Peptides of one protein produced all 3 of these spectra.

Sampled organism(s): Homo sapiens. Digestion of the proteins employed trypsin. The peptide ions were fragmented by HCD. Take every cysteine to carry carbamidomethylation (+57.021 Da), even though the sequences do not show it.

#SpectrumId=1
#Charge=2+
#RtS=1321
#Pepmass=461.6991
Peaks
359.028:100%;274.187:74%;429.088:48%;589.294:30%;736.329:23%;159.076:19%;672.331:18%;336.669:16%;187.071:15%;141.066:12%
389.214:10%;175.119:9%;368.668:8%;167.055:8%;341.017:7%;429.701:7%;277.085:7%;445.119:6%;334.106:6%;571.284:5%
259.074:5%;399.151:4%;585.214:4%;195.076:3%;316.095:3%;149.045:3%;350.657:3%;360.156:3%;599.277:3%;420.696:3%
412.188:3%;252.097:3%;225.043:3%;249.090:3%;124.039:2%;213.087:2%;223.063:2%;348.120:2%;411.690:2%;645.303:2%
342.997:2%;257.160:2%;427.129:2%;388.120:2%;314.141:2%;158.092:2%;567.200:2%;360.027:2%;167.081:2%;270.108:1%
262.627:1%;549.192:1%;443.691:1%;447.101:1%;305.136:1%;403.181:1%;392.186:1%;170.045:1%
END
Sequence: GEM[Oxidation]EADVR (0.99)
Peak identities:
158.092,y1-NH3
159.076,a2
175.119,y1
187.071,b2
249.090,int EM[Oxidation]-CO
257.160,y2-NH3
259.074,int EM[Oxidation]-H2O
270.108,b3-CH4SO
274.187,y2
277.085,int EM[Oxidation]
316.095,b3-H2O
334.106,b3
336.669,y6-CH4SO^2+
348.120,int M[Oxidation]EA
360.156,y6-NH3^2+
368.668,y6^2+
389.214,y3
399.151,b4-CH4SO
429.701,precursor-CH4SO^2+
571.284,y5-H2O
585.214,b6-CH4SO
589.294,y5
672.331,y6-CH4SO
736.329,y6

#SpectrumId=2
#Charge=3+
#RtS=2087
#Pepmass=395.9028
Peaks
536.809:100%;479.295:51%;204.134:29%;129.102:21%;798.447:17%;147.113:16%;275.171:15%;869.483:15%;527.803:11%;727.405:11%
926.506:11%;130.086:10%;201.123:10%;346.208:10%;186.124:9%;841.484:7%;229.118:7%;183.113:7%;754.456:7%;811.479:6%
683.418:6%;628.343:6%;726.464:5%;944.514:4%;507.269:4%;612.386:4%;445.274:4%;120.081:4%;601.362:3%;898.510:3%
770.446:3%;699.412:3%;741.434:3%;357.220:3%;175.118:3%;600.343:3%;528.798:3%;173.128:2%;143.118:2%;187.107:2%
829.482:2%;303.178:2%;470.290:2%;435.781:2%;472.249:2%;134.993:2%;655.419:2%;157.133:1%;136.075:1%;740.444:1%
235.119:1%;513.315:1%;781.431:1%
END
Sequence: IDSIRGVVAAGK (0.99)
Peak identities:
129.102,y1-H2O
130.086,y1-NH3
147.113,y1
186.124,y2-H2O
187.107,y2-NH3
201.123,a2
204.134,y2
229.118,b2
275.171,y3
346.208,y4
435.781,y9^2+
445.274,y5
470.290,y10-H2O^2+
472.249,int DSIR
479.295,y10^2+
527.803,y11-H2O^2+
536.809,y11^2+
601.362,y7
740.444,y8-NH3

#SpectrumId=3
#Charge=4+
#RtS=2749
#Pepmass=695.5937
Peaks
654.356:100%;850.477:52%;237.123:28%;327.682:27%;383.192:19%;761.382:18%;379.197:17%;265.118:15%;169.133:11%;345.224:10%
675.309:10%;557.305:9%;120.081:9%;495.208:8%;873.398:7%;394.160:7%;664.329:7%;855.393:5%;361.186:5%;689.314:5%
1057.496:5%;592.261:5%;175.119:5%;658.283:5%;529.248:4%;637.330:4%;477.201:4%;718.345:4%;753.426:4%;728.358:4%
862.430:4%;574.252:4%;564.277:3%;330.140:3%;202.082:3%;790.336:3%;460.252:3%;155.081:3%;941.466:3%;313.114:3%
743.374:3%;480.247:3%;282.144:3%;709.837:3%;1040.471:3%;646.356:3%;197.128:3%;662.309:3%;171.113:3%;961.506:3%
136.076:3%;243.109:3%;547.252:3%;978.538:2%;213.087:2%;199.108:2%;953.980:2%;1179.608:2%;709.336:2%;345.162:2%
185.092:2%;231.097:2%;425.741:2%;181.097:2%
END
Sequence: TYETPPPSPGLDPTFSNQPVPPDAVR (0.99)
Peak identities:
120.081,Imm-F
136.076,Imm-Y
155.081,int PG
169.133,int PV-CO
171.113,int GL
175.119,y1
181.097,int TP-H2O
185.092,int PS
197.128,int PV
199.108,int TP
202.082,int SN
213.087,int DP
231.097,int ET
237.123,a2
243.109,int NQ
265.118,b2
282.144,int PPS
327.682,y6^2+
330.140,int SNQ
345.224,y3
379.197,int PPPS
383.192,int PGLD
394.160,b3
425.741,y8^2+
460.252,y4
477.201,b4-H2O
480.247,int PGLDP
495.208,b4
547.252,int PTFSN
557.305,y5
574.252,b5-H2O
592.261,b5
637.330,y6-NH3
654.356,y6
675.309,int PTFSNQ
689.314,b6
753.426,y7
850.477,y8
855.393,b8-H2O
873.398,b8
953.980,y18^2+
961.506,y9-NH3
978.538,y9
1179.608,y11

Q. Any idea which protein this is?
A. MAGUK p55 subfamily member 2 (MPP2, Q14168).

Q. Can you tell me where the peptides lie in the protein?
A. TYETPPPSPGLDPTFSNQPVPPDAVR (138-163), GEMEADVR (429-436), IDSIRGVVAAGK (455-466).

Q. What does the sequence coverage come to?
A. Coverage 8% (46/576 residues).